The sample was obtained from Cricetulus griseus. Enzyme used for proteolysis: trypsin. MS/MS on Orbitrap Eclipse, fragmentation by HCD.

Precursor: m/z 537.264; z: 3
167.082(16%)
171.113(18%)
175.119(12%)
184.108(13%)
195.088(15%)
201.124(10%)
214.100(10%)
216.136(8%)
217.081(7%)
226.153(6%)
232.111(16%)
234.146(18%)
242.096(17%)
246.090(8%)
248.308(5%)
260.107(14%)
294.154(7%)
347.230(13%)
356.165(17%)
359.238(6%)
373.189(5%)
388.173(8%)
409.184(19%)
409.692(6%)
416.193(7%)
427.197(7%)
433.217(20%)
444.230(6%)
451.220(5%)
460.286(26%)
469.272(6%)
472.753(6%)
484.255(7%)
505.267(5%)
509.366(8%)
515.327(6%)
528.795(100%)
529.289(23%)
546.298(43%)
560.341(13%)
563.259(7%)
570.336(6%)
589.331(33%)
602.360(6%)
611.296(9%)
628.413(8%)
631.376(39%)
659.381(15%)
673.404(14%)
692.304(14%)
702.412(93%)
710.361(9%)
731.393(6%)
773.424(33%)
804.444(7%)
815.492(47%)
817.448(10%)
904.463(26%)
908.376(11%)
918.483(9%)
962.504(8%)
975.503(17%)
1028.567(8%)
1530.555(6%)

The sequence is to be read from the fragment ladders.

The 3+ precursor ion, m/z 537.264, has neutral mass 1608.770 Da.

y series, read from the C-terminus, starting from water plus a proton (19.018):
y1 175.119: +156.101 = R
y3 359.238: +184.119 = a gap that could be A + L/I
y4 460.286: +101.048 = T
y5 589.331: +129.045 = E
y6 702.412: +113.081 = L/I
y7 817.448: +115.036 = D
y8 918.483: +101.035 = T
Between the last y ion and the whole peptide (MH+): 691.29 = a stretch of undetermined residues

b series (read from the N-terminus; start 1.007, a proton):
b2 195.088: +194.081 = a gap that could be G + H
b3 294.154: +99.066 = V
b4 409.184: +115.030 = D
b6 563.259: +154.075 = a gap that could be G + P
b7 692.304: +129.045 = E
b9 908.376: +216.072 = a gap that could be D + T, or E + S

The steps fix [194.081]VD[154.075]ETDLET[184.119]R, where a mass stands for residues that they leave open. L stands for leucine or isoleucine, which have the same mass.

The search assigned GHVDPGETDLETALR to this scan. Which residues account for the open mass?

- GH: calculated 194.080, observed 194.081
- PG: calculated 154.074, observed 154.075
- AL: calculated 184.121, observed 184.119
Its calculated mass is 1608.774 Da, and the precursor gives 1608.770.

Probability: 99%
Annotation:
175.119 y1
195.088 b2
294.154 b3
359.238 y3
388.173 b8-H2O++
409.184 b4
460.286 y4
563.259 b6
589.331 y5
692.304 b7
702.412 y6
817.448 y7
908.376 b9
918.483 y8
Probably co-isolated: QMIAANVLSK [z=2] - y2 234.146, b2 260.107, y3 347.230, b3 373.189, b4 444.230, y5 560.341, y6 631.376